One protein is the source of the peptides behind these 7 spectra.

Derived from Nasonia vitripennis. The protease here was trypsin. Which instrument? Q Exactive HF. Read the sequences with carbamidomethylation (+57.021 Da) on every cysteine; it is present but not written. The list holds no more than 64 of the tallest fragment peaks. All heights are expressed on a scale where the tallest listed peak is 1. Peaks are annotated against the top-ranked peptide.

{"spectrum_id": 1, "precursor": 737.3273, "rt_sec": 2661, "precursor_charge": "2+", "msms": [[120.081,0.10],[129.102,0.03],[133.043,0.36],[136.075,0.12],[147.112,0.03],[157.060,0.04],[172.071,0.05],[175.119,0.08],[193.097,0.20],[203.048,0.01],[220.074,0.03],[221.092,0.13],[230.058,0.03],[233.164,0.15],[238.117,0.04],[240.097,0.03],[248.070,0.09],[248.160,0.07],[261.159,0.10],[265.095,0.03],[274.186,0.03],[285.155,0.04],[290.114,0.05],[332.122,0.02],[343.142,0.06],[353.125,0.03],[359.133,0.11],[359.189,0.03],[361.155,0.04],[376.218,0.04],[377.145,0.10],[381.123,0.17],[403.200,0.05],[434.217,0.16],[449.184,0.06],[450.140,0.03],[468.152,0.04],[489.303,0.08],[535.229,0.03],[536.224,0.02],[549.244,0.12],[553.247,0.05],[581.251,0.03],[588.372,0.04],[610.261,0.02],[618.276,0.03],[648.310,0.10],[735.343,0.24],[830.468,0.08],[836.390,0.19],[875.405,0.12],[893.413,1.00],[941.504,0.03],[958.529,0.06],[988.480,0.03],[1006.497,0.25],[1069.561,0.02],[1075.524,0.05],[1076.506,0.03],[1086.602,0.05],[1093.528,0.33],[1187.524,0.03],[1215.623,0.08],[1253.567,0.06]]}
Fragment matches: y1 = 175.119, y2 = 274.186, y3 = 434.217, y4 = 549.244, y5 = 648.310, y6 = 735.343, y7 = 836.390, y8 = 893.413, y9 = 1006.497, y10 = 1093.528, y11 = 1253.567, b2 = 221.092, b3 = 381.123, b4 = 468.152, y8-H2O = 875.405, y9-H2O = 988.480, y10-H2O = 1075.524, y10-NH3 = 1076.506, y11-H2O(2+) = 618.276, b4-H2O = 450.140, a2 = 193.097, a3 = 353.125, internal CS-CO = 220.074, internal CS-H2O = 230.058, internal CS = 248.070, internal CSL-H2O = 343.142, internal SLGT = 359.189, internal CSL = 361.155, immonium C(cam) = 133.043, immonium Y = 136.075
Peptide call: GYCSLGTSVDCVR 0.99

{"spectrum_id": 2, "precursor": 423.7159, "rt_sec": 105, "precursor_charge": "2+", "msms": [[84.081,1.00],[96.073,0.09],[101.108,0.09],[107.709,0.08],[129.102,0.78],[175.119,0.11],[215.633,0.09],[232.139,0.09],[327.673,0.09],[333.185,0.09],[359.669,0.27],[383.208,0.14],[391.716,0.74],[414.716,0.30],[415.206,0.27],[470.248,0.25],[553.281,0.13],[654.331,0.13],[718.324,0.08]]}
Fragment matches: y1 = 175.119, y2 = 232.139, y3 = 333.185, y4 = 470.248, y6 = 718.324, y6(2+) = 359.669, y5-CH4SO = 553.281, y6-CH4SO = 654.331, a1 = 101.108, p-CH4SO(2+) = 391.716, p-H2O(2+) = 414.716, p-NH3(2+) = 415.206, immonium K-NH3 = 84.081
Peptide call: KTM(ox)HTGR 0.99

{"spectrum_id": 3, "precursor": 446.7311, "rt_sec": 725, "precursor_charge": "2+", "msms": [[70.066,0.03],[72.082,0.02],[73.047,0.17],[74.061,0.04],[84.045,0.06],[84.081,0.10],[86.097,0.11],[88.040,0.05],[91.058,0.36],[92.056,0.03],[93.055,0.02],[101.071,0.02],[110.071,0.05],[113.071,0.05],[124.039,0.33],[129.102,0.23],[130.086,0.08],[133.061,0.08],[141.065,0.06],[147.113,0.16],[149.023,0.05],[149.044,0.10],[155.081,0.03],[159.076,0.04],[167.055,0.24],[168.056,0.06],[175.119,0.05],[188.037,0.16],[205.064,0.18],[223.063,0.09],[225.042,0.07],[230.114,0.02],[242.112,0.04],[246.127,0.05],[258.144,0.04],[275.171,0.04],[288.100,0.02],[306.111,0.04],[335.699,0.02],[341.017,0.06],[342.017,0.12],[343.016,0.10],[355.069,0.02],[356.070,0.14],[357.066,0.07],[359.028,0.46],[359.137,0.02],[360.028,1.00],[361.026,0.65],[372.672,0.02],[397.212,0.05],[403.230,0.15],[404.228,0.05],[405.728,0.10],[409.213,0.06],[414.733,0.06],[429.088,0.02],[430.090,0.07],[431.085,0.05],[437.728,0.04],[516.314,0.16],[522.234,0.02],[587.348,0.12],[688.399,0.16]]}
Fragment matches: y1 = 147.113, y2 = 275.171, y4 = 403.230, y5 = 516.314, y6 = 587.348, y7 = 688.399, b2 = 205.064, b3 = 306.111, y1-H2O = 129.102, y1-NH3 = 130.086, y2-NH3 = 258.144, y7-H2O(2+) = 335.699, y8-H2O(2+) = 409.213, b2-CH4SO = 141.065, b3-CH4SO = 242.112, b3-H2O = 288.100, b4-H2O = 359.137, p-CH4SO(2+) = 414.733, p-H2O(2+) = 437.728, immonium T = 74.061, immonium Q-NH3 = 84.045, immonium K-NH3 = 84.081, immonium L/I = 86.097, immonium Q = 101.071
Peptide call: GM(ox)TALGAQK 0.99

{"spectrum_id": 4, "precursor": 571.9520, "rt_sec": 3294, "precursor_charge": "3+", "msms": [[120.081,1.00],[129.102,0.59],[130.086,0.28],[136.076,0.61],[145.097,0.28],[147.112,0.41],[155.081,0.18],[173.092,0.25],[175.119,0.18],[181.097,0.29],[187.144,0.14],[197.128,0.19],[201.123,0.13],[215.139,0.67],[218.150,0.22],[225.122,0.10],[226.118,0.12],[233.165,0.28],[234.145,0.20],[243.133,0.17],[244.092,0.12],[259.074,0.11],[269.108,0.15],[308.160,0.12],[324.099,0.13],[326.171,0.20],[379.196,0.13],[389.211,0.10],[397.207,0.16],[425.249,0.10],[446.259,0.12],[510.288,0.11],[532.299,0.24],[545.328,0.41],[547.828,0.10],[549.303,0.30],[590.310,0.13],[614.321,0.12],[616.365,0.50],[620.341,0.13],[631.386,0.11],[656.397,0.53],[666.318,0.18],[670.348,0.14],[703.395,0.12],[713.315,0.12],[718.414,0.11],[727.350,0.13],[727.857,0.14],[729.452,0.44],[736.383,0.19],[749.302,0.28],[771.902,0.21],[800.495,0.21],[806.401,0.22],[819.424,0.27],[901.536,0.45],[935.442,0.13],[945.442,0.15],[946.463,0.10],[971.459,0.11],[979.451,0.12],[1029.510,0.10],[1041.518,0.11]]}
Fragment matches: y1 = 147.112, y2 = 234.145, y5 = 549.303, y6 = 620.341, y8 = 806.401, y9 = 935.442, y13(2+) = 727.350, b5 = 666.318, y1-H2O = 129.102, y1-NH3 = 130.086, a2 = 233.165, immonium F = 120.081, y13(2+)+i = 727.857
Peptide call: LFHMHLEGEAPFASK 0.99
Likely interfering peptide: KQGGLGEM(ox)QIPLLADK, charge 3, m/z 571.98; its peaks: y4 = 446.259, y6 = 656.397, b7 = 670.348, b9 = 945.442

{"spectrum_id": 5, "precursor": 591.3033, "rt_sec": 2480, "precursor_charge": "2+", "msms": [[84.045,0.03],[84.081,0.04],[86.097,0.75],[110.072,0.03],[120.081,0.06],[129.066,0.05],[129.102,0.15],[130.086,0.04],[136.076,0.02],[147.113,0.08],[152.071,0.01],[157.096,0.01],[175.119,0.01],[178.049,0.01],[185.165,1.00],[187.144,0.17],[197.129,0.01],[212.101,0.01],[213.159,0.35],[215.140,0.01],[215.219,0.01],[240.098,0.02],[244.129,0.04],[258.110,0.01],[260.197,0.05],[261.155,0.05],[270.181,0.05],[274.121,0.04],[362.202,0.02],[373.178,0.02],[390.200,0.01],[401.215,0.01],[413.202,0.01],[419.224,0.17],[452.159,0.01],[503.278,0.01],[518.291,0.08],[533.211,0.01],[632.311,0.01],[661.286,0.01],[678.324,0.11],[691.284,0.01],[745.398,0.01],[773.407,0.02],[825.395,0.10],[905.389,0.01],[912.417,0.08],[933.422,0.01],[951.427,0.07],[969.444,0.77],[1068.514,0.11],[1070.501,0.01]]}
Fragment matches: y1 = 147.113, y2 = 261.155, y3 = 362.202, y4 = 419.224, y5 = 518.291, y6 = 678.324, y7 = 825.395, y7(2+) = 413.202, y8 = 912.417, y9 = 969.444, y10 = 1068.514, b2 = 213.159, b3 = 270.181, y1-H2O = 129.102, y1-NH3 = 130.086, y2-NH3 = 244.129, y4-H2O = 401.215, y9-H2O = 951.427, a2 = 185.165, internal VG = 157.096, internal GSFC = 452.159, immonium K-NH3 = 84.081, immonium L/I = 86.097, immonium F = 120.081
Peptide call: IVGSFCVGTNK 0.99

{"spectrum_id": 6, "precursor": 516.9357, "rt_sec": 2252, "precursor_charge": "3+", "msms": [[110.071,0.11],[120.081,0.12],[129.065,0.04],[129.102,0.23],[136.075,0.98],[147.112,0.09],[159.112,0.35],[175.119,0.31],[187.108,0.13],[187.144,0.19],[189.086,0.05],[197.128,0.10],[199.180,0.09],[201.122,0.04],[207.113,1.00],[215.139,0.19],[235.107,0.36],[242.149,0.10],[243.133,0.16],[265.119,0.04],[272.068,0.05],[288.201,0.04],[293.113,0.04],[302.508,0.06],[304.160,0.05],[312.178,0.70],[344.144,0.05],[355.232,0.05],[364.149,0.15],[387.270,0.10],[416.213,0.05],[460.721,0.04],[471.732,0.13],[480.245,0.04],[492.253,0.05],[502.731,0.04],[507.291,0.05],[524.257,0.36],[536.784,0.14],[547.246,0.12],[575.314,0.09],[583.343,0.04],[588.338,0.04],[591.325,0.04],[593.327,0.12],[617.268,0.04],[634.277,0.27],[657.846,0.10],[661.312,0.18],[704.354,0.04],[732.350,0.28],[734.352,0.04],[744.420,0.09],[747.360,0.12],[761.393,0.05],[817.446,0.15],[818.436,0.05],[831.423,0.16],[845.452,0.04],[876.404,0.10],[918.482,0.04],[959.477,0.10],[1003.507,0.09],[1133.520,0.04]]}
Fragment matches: y1 = 175.119, y2 = 312.178, y4 = 524.257, y5 = 661.312, y6 = 732.350, y7 = 831.423, y7(2+) = 416.213, y8 = 959.477, y8(2+) = 480.245, y9(2+) = 536.784, y10(2+) = 593.327, y11(2+) = 657.846, b2 = 235.107, b3 = 364.149, b7 = 817.446, y8-NH3(2+) = 471.732, a2 = 207.113, internal EL-CO = 215.139, internal IQ = 242.149, internal EL = 243.133, internal YE-CO = 265.119, internal YE = 293.113, internal LIQ = 355.232, immonium H = 110.071, immonium Y = 136.075
Peptide call: AYELIQVAHPDHR 0.99

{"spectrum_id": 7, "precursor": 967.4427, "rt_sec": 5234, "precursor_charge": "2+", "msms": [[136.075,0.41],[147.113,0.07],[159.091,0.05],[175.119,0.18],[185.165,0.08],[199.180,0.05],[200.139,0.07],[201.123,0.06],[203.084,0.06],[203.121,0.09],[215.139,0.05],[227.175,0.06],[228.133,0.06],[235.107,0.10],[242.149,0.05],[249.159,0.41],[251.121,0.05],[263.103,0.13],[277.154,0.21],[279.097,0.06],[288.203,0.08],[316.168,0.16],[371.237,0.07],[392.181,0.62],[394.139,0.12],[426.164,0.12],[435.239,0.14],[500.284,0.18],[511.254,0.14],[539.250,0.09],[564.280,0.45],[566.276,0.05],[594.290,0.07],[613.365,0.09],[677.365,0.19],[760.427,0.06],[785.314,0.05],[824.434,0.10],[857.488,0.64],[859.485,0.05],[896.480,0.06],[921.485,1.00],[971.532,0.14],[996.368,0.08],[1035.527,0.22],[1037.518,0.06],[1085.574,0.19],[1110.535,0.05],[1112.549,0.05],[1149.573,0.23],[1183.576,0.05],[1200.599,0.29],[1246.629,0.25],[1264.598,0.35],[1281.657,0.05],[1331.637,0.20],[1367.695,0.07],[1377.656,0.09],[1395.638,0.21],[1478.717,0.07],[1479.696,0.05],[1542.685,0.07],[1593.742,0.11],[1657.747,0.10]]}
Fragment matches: y1 = 175.119, y2 = 288.203, y3 = 435.239, y4 = 564.280, y5 = 677.365, y6 = 824.434, y7 = 921.485, y8 = 1035.527, y9 = 1149.573, y10 = 1264.598, y11 = 1395.638, y13 = 1657.747, b2 = 277.154, b3 = 392.181, b4 = 539.250, b6 = 785.314, y3-CH4SO = 371.237, y4-CH4SO = 500.284, y5-CH4SO = 613.365, y7-CH4SO = 857.488, y8-CH4SO = 971.532, y9-CH4SO = 1085.574, y10-CH4SO = 1200.599, y11-CH4SO = 1331.637, y12-CH4SO = 1478.717, y13-CH4SO = 1593.742, b8-NH3 = 996.368, a2 = 249.159, a4 = 511.254, internal DF-CO = 235.107, internal DF = 263.103, internal YD = 279.097, internal DFM = 394.139, internal YDF = 426.164, immonium Y = 136.075
Peptide call: LYDFMDNNPFIEM(ox)LR 0.99

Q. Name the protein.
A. Acetyl-CoA hydrolase (A0A7M7QU47).

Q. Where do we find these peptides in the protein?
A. GMTALGAQK (81-89), LFHMHLEGEAPFASK (96-110), GYCSLGTSVDCVR (171-183), KTMHTGR (300-306), IVGSFCVGTNK (307-317), LYDFMDNNPFIEMLR (318-332), AYELIQVAHPDHR (449-461).

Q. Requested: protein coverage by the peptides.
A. They cover 83 of 481 residues (17%).